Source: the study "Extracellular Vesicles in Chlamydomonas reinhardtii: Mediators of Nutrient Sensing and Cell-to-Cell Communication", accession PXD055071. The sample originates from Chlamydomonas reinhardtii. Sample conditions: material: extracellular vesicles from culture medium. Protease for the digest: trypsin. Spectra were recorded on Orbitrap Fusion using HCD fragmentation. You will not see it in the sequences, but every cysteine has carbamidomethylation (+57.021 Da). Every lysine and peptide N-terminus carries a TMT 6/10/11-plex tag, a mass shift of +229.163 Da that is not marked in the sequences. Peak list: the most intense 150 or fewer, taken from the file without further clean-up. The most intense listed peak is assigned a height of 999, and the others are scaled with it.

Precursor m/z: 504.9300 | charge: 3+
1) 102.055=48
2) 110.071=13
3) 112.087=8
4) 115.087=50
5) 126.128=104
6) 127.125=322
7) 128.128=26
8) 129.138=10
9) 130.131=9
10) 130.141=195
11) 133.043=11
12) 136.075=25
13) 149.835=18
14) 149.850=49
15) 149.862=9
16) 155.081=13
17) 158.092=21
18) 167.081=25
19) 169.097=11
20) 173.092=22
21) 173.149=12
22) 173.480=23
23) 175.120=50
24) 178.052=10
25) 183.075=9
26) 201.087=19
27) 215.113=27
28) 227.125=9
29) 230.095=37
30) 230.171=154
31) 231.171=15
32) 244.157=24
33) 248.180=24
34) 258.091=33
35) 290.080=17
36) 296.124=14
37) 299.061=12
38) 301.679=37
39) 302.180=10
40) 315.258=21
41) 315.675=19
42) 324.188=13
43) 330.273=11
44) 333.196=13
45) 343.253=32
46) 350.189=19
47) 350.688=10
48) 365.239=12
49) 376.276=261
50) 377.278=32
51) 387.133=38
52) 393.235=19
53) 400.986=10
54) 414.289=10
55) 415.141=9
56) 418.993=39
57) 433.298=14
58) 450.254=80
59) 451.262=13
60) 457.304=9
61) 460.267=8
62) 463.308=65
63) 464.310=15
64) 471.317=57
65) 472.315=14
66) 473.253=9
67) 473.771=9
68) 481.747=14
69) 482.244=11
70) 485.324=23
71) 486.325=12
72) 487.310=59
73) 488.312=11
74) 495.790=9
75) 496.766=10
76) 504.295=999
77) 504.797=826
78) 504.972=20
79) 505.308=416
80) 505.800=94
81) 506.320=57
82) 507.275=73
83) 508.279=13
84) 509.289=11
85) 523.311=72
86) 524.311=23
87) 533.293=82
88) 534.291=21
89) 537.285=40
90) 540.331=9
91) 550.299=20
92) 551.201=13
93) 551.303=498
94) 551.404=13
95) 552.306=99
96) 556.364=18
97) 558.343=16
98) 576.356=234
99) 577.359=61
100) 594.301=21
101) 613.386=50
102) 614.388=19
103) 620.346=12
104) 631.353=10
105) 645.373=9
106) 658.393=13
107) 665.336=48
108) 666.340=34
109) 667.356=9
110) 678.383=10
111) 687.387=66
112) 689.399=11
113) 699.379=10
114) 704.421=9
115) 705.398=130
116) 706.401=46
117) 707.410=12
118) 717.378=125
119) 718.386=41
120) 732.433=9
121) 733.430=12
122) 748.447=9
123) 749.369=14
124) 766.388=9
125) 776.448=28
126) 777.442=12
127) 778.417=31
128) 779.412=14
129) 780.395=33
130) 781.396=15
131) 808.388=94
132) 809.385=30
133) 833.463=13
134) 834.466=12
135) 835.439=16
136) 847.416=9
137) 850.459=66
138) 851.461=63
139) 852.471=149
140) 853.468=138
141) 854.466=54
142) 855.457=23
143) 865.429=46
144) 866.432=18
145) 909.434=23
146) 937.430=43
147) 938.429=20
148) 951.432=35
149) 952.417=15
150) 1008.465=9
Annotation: 376.276 = y1, 576.356 = y3, 705.398 = y4, 865.429 = y5, 481.747 = y6^2, 393.235 = b1, 450.254 = b2, 551.303 = b3, 808.388 = b5, 937.430 = b6, 1008.465 = b7, 487.310 = y2-H2O, 244.157 = y2-H2O^2, 558.343 = y3-H2O, 687.387 = y4-H2O, 847.416 = y5-H2O, 533.293 = b3-H2O, 365.239 = a1, 523.311 = a3, 780.395 = a5, 909.434 = a6, 173.092 = internal EA-CO, 183.075 = internal EA-H2O, 201.087 = internal EA, 230.095 = internal PC-CO, 258.091 = internal PC, 290.080 = internal CE, 387.133 = internal PCE, 102.055 = Imm-E, 133.043 = Imm-C(cam), 136.075 = Imm-Y, 230.171 = intact tag, 126.128 = reporter ion, 127.125 = reporter ion, 128.128 = reporter ion, 129.138 = reporter ion, 130.131 = reporter ion, 130.141 = reporter ion, 231.171 = intact tag M+1, 377.278 = y1 M+1, 451.262 = b2 M+1, 488.312 = y2-H2O M+1, 524.311 = a3 M+1, 552.306 = b3 M+1, 577.359 = y3 M+1, 706.401 = y4 M+1, 707.410 = y4 M+2, 781.396 = a5 M+1, 809.385 = b5 M+1, 866.432 = y5 M+1, 938.429 = b6 M+1
First choice: YGTPCEAEK
ID confidence: almost certain
Also possible: none
PTMs: only the fixed ones
Monoisotopic mass: 1511.7696 Da
Protein match: Endoglucanase (CHLRE_06g270500v5, A0A2K3DNC9)
Residues: 1020-1028
Organism: Chlamydomonas reinhardtii
Measured neutral mass: 1511.768 Da